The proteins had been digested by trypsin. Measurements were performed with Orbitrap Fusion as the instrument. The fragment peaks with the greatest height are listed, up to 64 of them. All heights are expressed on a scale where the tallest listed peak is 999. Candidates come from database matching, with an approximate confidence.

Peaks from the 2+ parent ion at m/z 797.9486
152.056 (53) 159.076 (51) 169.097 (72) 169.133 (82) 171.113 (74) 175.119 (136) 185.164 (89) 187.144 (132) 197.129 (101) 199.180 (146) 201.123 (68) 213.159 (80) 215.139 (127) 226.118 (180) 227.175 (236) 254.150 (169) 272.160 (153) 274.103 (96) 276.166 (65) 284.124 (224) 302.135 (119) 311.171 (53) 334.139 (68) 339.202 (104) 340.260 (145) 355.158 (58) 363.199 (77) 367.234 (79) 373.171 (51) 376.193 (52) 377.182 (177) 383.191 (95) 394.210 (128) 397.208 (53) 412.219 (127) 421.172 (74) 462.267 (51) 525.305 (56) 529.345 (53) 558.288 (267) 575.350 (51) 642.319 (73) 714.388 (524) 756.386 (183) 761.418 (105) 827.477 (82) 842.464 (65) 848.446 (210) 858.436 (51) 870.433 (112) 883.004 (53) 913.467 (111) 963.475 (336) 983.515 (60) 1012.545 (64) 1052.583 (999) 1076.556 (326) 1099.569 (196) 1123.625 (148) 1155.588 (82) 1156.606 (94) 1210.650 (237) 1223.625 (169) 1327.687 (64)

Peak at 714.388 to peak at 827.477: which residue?
The separation is 113.089, consistent with leucine or isoleucine (L/I) at residue mass 113.084.

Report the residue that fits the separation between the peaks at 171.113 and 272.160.
They sit 101.047 apart, and that matches threonine (T) (residue mass 101.048).

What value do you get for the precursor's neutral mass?
(m/z − 1.00728) × 2 = 1593.883 Da.

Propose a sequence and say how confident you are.
GLTLSAPQIPIQSNR
Confidence: 99%

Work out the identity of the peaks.
b2 (171.11), y1 (175.12), b3-H2O (254.15), b3 (272.16), int PQI (339.20), b4-H2O (367.23), y3 (376.19), b6-H2O (525.31), y6 (714.39), y7 (827.48), y9 (1052.58), y10 (1123.63), y11 (1210.65)
Likely interfering peptide: LILVTAINPTPAGEGK/2 at m/z 797.46, with b2 (227.18), b3 (340.26), y6 (558.29), y8 (756.39), y9 (870.43), y10 (983.52)